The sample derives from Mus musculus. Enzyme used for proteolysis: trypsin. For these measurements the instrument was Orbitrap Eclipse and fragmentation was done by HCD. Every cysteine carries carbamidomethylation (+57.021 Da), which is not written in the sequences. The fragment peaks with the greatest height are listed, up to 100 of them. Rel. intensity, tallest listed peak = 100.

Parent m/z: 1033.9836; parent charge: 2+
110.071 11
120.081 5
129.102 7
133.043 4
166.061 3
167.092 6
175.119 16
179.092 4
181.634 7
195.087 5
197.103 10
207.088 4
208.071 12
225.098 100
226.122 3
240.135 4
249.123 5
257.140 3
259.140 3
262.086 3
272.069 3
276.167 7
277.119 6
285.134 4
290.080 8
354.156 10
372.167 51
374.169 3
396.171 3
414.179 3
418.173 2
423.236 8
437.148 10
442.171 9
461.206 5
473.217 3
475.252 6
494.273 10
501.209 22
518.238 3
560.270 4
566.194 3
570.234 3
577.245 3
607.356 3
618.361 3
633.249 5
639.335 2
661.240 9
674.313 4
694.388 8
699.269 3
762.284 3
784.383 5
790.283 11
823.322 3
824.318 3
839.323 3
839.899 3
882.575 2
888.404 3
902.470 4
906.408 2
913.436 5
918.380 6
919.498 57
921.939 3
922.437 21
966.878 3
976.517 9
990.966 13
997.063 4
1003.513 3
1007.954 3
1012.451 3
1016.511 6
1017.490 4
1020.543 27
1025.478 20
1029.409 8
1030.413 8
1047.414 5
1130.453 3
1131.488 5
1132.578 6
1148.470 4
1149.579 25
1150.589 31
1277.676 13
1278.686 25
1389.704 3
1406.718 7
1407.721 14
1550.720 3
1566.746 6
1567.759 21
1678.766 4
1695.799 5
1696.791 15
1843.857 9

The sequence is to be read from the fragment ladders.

The precursor at m/z 1033.9836 with charge 2+ has a neutral mass of 2065.953 Da.

From a start of water plus a proton (19.018), the y ions read from the C-terminal end:
y1 175.119: +156.101 = R
y2 276.167: +101.048 = T
y3 423.236: +147.069 = F
y4 494.273: +71.037 = A
y5 607.356: +113.083 = L/I
y6 694.388: +87.032 = S
y8 919.498: +225.110 = a gap consistent with P + Q
y9 1020.543: +101.045 = T
y10 1149.579: +129.036 = E
y11 1277.676: +128.097 = K
y12 1406.718: +129.042 = E
y13 1566.746: +160.028 = C(+57.02)
y14 1695.799: +129.053 = E
MH+ exceeds the last y ion by 371.16, corresponding to residues not identified by this step

For the b series, read from the N-terminus and start from a proton (1.007):
b2 225.098: +224.091 = a gap consistent with H + S
b3 372.167: +147.069 = F
b4 501.209: +129.042 = E
b5 661.240: +160.031 = C(+57.02)
b6 790.283: +129.043 = E
b7 918.380: +128.097 = K
b8 1047.414: +129.034 = E
b9 1148.470: +101.056 = T

Together the steps give [224.091]FECEKET[225.110]SLAFTR, with each open stretch written as its mass. L = Leu or Ile.

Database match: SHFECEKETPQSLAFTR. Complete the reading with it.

SH weighs 224.091, for the gap of 224.091.
PQ weighs 225.111, for the gap of 225.110.
The whole peptide comes to 2065.953 Da, against 2065.953 measured.

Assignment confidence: confident, 99%
Explained peaks: 175.119: y(1) | 276.167: y(2) | 423.236: y(3) | 494.273: y(4) | 607.356: y(5) | 694.388: y(6) | 919.498: y(8) | 1020.543: y(9) | 1149.579: y(10) | 1277.676: y(11) | 1406.718: y(12) | 1566.746: y(13) | 1695.799: y(14) | 921.939: y(15)²⁺ | 225.098: b(2) | 372.167: b(3) | 501.209: b(4) | 661.240: b(5) | 790.283: b(6) | 918.380: b(7) | 1047.414: b(8) | 1148.470: b(9) | 259.140: y(2)-NH3 | 902.470: y(8)-NH3 | 1003.513: y(9)-NH3 | 1389.704: y(12)-NH3 | 1678.766: y(14)-NH3 | 839.899: y(14)-NH3²⁺ | 913.436: y(15)-NH3²⁺ | 207.088: b(2)-H2O | 354.156: b(3)-H2O | 1029.409: b(8)-H2O | 1130.453: b(9)-H2O | 197.103: a(2) | 473.217: a(4) | 762.284: a(6) | 1025.478: p-NH3²⁺ | 249.123: internal-FT | 257.140: internal-HF-CO | 262.086: internal-EC-CO | 272.069: internal-EC-H2O | 277.119: internal-FE | 285.134: internal-HF | 290.080: internal-EC | 414.179: internal-HFE | 418.173: internal-CEK | 437.148: internal-FEC | 566.194: internal-FECE | 110.071: Imm-H | 120.081: Imm-F | 133.043: Imm-C(cam) | 1030.413: b(8)-H2O+i | 1150.589: y(10)+i